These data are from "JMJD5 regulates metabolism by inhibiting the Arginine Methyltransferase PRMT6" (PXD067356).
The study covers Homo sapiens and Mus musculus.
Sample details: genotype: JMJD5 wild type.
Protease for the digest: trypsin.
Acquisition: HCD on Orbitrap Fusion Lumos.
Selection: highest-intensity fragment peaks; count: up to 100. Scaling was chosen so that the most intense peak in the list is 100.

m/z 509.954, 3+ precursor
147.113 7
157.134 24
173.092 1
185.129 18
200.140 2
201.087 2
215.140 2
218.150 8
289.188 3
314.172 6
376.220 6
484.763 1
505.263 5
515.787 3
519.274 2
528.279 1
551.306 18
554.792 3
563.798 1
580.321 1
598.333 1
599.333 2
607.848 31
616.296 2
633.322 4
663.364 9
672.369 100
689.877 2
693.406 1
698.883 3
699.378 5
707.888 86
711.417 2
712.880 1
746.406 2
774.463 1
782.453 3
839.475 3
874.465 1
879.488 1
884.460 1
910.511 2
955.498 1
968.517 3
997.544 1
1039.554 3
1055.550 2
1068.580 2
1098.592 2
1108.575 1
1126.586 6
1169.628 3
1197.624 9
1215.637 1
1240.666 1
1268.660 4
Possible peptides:
- LAELARQLQESAAK, 99%
PTMs: none; Explained intensity: 84%; Backbone bonds with an ion: 13 of 13; Protein's organism: Homo sapiens; Observed mass: 1526.840 Da; Stretches of unproven order: none
Fragment assignments: y1 147.113, a2 157.134, int(AE-CO) 173.092, b2 185.129, y2-H2O 200.140, int(AE) 201.087, y2 218.150, y3 289.188, b3 314.172, y4 376.220, y5 505.263, y9(2+) 515.787, y10(2+) 551.306, y11-NH3(2+) 599.333, y11(2+) 607.848, y6-NH3 616.296, y6 633.322, y12-H2O(2+) 663.364, y12(2+) 672.369, y13-H2O(2+) 698.883, y13-NH3(2+) 699.378, y13(2+) 707.888, y7 746.406, b7 782.453, y8 874.465